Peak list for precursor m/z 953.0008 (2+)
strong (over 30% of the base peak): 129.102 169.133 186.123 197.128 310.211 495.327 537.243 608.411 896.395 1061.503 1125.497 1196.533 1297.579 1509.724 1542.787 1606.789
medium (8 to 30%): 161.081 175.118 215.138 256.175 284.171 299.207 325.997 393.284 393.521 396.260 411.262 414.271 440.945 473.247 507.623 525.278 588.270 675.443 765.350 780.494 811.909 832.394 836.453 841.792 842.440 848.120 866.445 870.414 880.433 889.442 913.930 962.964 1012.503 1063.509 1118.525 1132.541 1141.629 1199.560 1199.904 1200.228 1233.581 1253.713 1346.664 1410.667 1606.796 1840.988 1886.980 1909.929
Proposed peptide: LGKPVITATQMLDSM(+15.99)QR
Estimated probability: 99%
Mods: oxidation on M15
Formula: C80H141N23O26S2
Calculated mass: 1903.9860 Da
Share of listed intensity explained: 46%
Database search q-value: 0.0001
Protein match: Pyruvate kinase (pyk, Q99TG5)
Species: Staphylococcus aureus
Measured neutral mass: 1903.987 Da
Assignments: 175.118 -> y1 | 299.207 -> b3 | 310.211 -> int(PVI) | 396.260 -> b4 | 473.247 -> y4-64 | 495.327 -> b5 | 537.243 -> y4 | 588.270 -> y5-64 | 608.411 -> b6 | 765.350 -> y6 | 780.494 -> b8 | 832.394 -> y7-64 | 896.395 -> y7 | 1061.503 -> y9-64 | 1125.497 -> y9 | 1132.541 -> y10-64 | 1196.533 -> y10 | 1233.581 -> y11-64 | 1253.713 -> b12 | 1297.579 -> y11 | 1346.664 -> y12-64 | 1410.667 -> y12 | 1509.724 -> y13 | 1542.787 -> y14-64 | 1606.796 -> y14

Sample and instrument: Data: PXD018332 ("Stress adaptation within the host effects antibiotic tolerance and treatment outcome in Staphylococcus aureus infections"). organism=Staphylococcus aureus. The sample: extract: insoluble protein fraction, trypsin digest. The protease here was trypsin. Instrument for these spectra: Q Exactive.